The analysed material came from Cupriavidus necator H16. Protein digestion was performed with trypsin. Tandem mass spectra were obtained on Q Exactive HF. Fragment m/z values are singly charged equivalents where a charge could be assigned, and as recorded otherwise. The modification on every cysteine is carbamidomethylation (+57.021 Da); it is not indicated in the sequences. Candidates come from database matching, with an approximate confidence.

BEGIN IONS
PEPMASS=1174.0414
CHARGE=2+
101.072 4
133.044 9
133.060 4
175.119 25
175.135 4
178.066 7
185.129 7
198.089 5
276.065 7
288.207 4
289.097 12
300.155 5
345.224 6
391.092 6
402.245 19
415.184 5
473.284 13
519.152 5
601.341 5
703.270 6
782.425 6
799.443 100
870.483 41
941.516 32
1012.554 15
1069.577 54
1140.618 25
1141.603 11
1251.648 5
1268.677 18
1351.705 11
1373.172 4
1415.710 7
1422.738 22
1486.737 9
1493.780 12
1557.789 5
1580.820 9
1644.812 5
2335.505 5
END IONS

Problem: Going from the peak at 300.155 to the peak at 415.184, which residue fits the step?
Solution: The peaks are 115.029 apart, matching aspartate (D) with residue mass 115.027.

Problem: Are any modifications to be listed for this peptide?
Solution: Yes, the peptide has oxidation on M10.

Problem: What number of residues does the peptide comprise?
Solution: Number of residues: 24.

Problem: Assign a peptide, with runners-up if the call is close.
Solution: LADDCQSAAM[Oxidation]QAGAAAPTQAGGLR [99%]

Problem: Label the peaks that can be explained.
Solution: {"101.072": "imm Q", "133.044": "imm C(cam)", "175.119": "y1", "185.129": "b2", "276.065": "int. DC", "288.207": "y2", "289.097": "int. CQ", "300.155": "b3", "345.224": "y3", "391.092": "int. DDC", "402.245": "y4", "415.184": "b4", "473.284": "y5", "519.152": "int. DDCQ", "601.341": "y6", "703.270": "b6", "782.425": "y8-NH3", "799.443": "y8", "870.483": "y9", "941.516": "y10", "1012.554": "y11", "1069.577": "y12", "1140.618": "y13", "1251.648": "y14-NH3", "1268.677": "y14", "1351.705": "y15-CH4SO", "1415.710": "y15", "1422.738": "y16-CH4SO", "1486.737": "y16", "1493.780": "y17-CH4SO", "1557.789": "y17", "1580.820": "y18-CH4SO", "1644.812": "y18"}

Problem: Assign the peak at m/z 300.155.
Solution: m/z 300.155 is b3: the first 3 residues (LAD), charge 1+.